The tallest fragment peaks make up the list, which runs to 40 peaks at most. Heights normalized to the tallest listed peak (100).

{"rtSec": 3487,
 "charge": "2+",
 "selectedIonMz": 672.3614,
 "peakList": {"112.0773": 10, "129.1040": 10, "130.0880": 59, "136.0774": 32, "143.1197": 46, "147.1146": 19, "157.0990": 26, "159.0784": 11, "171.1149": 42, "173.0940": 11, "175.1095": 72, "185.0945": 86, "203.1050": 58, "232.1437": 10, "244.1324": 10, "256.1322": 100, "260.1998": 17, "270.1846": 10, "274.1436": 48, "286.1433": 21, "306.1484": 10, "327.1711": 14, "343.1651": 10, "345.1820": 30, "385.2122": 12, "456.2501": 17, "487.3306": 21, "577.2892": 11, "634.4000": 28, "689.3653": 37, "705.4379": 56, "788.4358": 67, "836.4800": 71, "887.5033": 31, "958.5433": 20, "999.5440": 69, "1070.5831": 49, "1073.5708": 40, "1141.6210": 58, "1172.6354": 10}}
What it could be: {"TTAAYMAFNILK": 0.99}
Modified residues: none
Molecular formula: C62H98N14O17S
Theoretical neutral mass: 1342.6955 Da
Matched intensity: 68%
Residues whose order the peaks leave open: N9-I10
Matched peaks:
mz,ion
147.1146,y1
260.1998,y2
487.3306,y4
634.4000,y5
705.4379,y6
836.4800,y7
999.5440,y8
1070.5831,y9
1141.6210,y10
203.1050,b2
274.1436,b3
345.1820,b4
129.1040,y1-H2O
130.0880,y1-NH3
185.0945,b2-H2O
256.1322,b3-H2O
327.1711,b4-H2O
175.1095,a2
173.0940,TA internal
244.1324,TAA internal
306.1484,AAY internal
136.0774,immonium Y
Looks chimeric with: GIVDAVVNETLGR (2+), giving b2 171.1149, y2 232.1437, b3 270.1846, b4 385.2122, b5 456.2501, y6 689.3653, y7 788.4358, y8 887.5033, y9 958.5433, y10 1073.5708, y11 1172.6354

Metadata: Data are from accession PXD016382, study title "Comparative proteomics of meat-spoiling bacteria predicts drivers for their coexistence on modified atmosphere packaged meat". Digest: trypsin. Fragmentation: HCD; instrument: Q Exactive HF-X.